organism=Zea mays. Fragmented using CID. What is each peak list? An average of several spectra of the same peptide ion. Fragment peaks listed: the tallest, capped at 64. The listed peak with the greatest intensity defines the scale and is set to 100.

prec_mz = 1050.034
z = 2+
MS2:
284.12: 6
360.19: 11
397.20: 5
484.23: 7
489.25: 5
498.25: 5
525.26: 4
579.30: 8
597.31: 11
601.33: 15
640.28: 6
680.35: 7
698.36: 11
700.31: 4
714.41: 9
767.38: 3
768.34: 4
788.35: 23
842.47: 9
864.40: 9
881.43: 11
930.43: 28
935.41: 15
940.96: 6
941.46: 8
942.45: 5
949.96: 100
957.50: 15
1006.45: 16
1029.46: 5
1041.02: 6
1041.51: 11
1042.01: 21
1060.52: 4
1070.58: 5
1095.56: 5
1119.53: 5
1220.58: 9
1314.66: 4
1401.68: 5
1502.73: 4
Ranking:
* TVPDALTSDEIDQLLQANR, 0.99
Mods: none; Chemical formula: C88H147N25O34; Intensity explained: 66%
Interpreted peaks:
mz,ion
949.96,y17++
1042.01,parent-NH3++ 13C
957.50,y8
601.33,y5
360.19,y3
698.36,b7
597.31,b6
1041.51,parent-NH3++
714.41,y6
842.47,y7
941.46,y17-NH3++
579.30,b6-H2O
680.35,b7-H2O
484.23,b5
940.96,y17-H2O++
1041.02,parent-H2O++
284.12,PDA internal
1070.58,y9
498.25,PDALT internal
1401.68,y12
397.20,PDAL internal
1029.46,b10
1314.66,y11
1502.73,y13
767.38,b8-H2O